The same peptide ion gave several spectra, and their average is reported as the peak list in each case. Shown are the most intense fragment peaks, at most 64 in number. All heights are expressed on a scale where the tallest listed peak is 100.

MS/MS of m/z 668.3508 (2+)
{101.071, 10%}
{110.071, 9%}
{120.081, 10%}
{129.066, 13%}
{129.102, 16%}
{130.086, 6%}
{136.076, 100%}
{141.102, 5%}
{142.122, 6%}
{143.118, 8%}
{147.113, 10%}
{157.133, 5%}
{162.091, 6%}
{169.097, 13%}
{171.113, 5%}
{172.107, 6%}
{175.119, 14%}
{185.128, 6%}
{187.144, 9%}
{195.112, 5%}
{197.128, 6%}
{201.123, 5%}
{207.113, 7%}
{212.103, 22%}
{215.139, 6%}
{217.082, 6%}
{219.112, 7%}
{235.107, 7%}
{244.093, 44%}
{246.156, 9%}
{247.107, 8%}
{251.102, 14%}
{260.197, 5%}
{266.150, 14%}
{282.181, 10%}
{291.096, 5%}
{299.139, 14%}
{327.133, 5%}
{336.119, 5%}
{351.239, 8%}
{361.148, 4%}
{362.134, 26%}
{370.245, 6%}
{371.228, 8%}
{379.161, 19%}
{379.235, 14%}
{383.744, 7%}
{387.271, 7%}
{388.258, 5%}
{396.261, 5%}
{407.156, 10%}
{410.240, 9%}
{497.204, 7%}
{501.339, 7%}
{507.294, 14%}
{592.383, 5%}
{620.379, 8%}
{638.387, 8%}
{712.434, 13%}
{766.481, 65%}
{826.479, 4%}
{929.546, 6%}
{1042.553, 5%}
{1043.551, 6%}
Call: AGDYYPPALQLK
Certainty: near certain
Modifications: none
Monoisotopic mass: 1334.6871 Da
Share of listed intensity explained: 63%
Bond coverage: 8 of 11
Annotation:
{101.071, 10%} = a2
{110.071, 9%} = none
{120.081, 10%} = none
{129.066, 13%} = b2
{129.102, 16%} = y1-H2O
{130.086, 6%} = y1-NH3
{136.076, 100%} = Imm-Y
{141.102, 5%} = internal-PA-CO
{142.122, 6%} = none
{143.118, 8%} = none
{147.113, 10%} = y1
{157.133, 5%} = internal-AL-CO
{162.091, 6%} = none
{169.097, 13%} = internal-PA
{171.113, 5%} = none
{172.107, 6%} = none
{175.119, 14%} = none
{185.128, 6%} = internal-AL
{187.144, 9%} = none
{195.112, 5%} = internal-PP
{197.128, 6%} = none
{201.123, 5%} = none
{207.113, 7%} = none
{212.103, 22%} = none
{215.139, 6%} = none
{217.082, 6%} = none
{219.112, 7%} = none
{235.107, 7%} = none
{244.093, 44%} = b3
{246.156, 9%} = none
{247.107, 8%} = none
{251.102, 14%} = none
{260.197, 5%} = y2
{266.150, 14%} = internal-PPA
{282.181, 10%} = internal-PAL
{291.096, 5%} = none
{299.139, 14%} = internal-YY-CO
{327.133, 5%} = internal-YY
{336.119, 5%} = internal-GDY
{351.239, 8%} = none
{361.148, 4%} = none
{362.134, 26%} = none
{370.245, 6%} = y3-H2O
{371.228, 8%} = y3-NH3
{379.161, 19%} = a4
{379.235, 14%} = internal-PPAL
{383.744, 7%} = y7++
{387.271, 7%} = none
{388.258, 5%} = y3
{396.261, 5%} = none
{407.156, 10%} = b4
{410.240, 9%} = internal-PALQ
{497.204, 7%} = none
{501.339, 7%} = y4
{507.294, 14%} = internal-PPALQ
{592.383, 5%} = none
{620.379, 8%} = internal-PPALQL
{638.387, 8%} = none
{712.434, 13%} = none
{766.481, 65%} = y7
{826.479, 4%} = none
{929.546, 6%} = y8
{1042.553, 5%} = none
{1043.551, 6%} = none

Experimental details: Source organism: Escherichia coli. Peptides were fragmented with HCD.